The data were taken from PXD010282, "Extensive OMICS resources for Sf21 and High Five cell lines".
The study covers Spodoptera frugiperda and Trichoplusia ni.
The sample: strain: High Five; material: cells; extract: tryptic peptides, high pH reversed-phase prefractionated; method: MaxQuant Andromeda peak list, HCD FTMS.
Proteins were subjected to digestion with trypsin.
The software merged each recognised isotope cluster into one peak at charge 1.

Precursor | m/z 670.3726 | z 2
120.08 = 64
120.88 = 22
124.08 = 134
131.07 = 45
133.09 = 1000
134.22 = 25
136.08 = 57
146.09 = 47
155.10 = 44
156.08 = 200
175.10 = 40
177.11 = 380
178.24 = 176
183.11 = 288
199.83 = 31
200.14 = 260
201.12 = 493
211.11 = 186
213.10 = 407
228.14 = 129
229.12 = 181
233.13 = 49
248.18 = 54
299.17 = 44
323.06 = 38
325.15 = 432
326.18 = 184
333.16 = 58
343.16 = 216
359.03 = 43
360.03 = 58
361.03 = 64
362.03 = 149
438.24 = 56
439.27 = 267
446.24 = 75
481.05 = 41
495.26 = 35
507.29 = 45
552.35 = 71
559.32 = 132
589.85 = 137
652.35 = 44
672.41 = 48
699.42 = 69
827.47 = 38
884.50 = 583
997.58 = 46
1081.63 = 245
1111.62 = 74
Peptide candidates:
1. EVNLGQFILLGH [0.99]
Modifications: none
Chemical formula: C62H98N16O17
Mass error: +0.8 ppm
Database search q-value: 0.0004
Termini: one end was not made by the enzyme
Order not shown by the fragments: E1-V2
Fragment annotation:
120.08 = 64 (imm F)
120.88 = 22 (n/a)
124.08 = 134 (n/a)
131.07 = 45 (n/a)
133.09 = 1000 (n/a)
134.22 = 25 (n/a)
136.08 = 57 (n/a)
146.09 = 47 (n/a)
155.10 = 44 (n/a)
156.08 = 200 (y1+)
175.10 = 40 (n/a)
177.11 = 380 (n/a)
178.24 = 176 (n/a)
183.11 = 288 (n/a)
199.83 = 31 (n/a)
200.14 = 260 (internal NL-CO)
201.12 = 493 (a2+)
211.11 = 186 (b2-H2O+)
213.10 = 407 (y2+)
228.14 = 129 (internal NL)
229.12 = 181 (b2+)
233.13 = 49 (n/a)
248.18 = 54 (n/a)
299.17 = 44 (internal LGQ)
323.06 = 38 (n/a)
325.15 = 432 (b3-H2O+)
326.18 = 184 (y3+)
333.16 = 58 (internal GQF)
343.16 = 216 (b3+)
359.03 = 43 (n/a)
360.03 = 58 (n/a)
361.03 = 64 (n/a)
362.03 = 149 (n/a)
438.24 = 56 (b4-H2O+)
439.27 = 267 (y4+)
446.24 = 75 (internal LGQF)
481.05 = 41 (n/a)
495.26 = 35 (b5-H2O+)
507.29 = 45 (n/a)
552.35 = 71 (y5+)
559.32 = 132 (n/a)
589.85 = 137 (n/a)
652.35 = 44 (n/a)
672.41 = 48 (n/a)
699.42 = 69 (y6+)
827.47 = 38 (y7+)
884.50 = 583 (y8+)
997.58 = 46 (y9+)
1081.63 = 245 (n/a)
1111.62 = 74 (y10+)